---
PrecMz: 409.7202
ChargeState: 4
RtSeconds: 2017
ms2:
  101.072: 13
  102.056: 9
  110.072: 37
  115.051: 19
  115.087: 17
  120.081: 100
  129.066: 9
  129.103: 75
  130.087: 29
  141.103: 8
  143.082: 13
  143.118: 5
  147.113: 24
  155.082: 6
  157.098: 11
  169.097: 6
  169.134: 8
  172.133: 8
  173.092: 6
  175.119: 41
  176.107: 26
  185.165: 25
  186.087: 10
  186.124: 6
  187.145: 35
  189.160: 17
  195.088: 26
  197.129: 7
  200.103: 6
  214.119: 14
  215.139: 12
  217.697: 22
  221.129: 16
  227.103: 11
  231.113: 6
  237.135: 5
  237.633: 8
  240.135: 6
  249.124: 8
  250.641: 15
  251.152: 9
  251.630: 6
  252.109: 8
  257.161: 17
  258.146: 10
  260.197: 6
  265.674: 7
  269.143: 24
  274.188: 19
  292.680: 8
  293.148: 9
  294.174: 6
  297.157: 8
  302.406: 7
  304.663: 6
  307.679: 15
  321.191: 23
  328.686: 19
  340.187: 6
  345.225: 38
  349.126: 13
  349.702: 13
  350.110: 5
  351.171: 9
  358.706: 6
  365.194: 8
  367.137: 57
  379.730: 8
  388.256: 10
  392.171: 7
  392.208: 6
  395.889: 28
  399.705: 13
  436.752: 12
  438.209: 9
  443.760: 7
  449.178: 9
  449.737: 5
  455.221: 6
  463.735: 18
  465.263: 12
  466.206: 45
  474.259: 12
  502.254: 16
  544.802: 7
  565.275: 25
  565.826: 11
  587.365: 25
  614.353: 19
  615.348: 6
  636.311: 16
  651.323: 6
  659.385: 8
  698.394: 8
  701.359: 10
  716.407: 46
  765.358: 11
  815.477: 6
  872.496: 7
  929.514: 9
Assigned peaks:
175.12  y1 +R
274.19  y2 +V
345.23  y3 +A
587.37  y4 +K[GG]
716.41  y5 +E
358.71  y5 2+
815.48  y6 +V
872.50  y7 +G
436.75  y7 2+
929.51  y8 +G
465.26  y8 2+
367.14  b3 +DNH
466.21  b4 +V
565.28  b5 +V
636.31  b6 +A
257.16  y2-NH3
698.39  y5-H2O
349.70  y5-H2O 2+
349.13  b3-H2O
350.11  b3-NH3
449.18  b4-NH3
438.21  a4
186.09  internal AGG
200.10  internal AAG
214.12  internal GGV
102.06  Imm-E
110.07  Imm-H
Best match: DNHVVAAGGVEK[GG]AVR
Certainty: 0.99
Formula: C68H114N24O23; Calculated mass: 1634.8489 Da; Error: +1.7 ppm; Explained intensity: 34%; Bond coverage: 12 of 14; Protein match: Nicotinate-nucleotide pyrophosphorylase [carboxylating] (QPRT, Q15274); Protein positions: 172-186; Species: Homo sapiens; Precursor neutral mass: 1634.852 Da; Residues the ladder does not order: D1-H3
Probable second peptide in the scan: IHNHLPEIQK, charge 3, m/z 410.23; its peaks: y1 147.11, b2 251.15, b3 365.19, y3 388.26, b4 502.25, y5 614.35

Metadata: The sample was taken from Homo sapiens. Sample details: strain: U2OS; material: cells; treatment: MG132 (proteasome inhibitor); dose: 10 µM; time: 4 h; medium: DMEM with 10% fetal bovine serum; extract: diGly (K-ε-GG) antibody enrichment; fraction: pool P1. Digest: trypsin. Tandem mass spectra were obtained on Q Exactive by means of HCD fragmentation.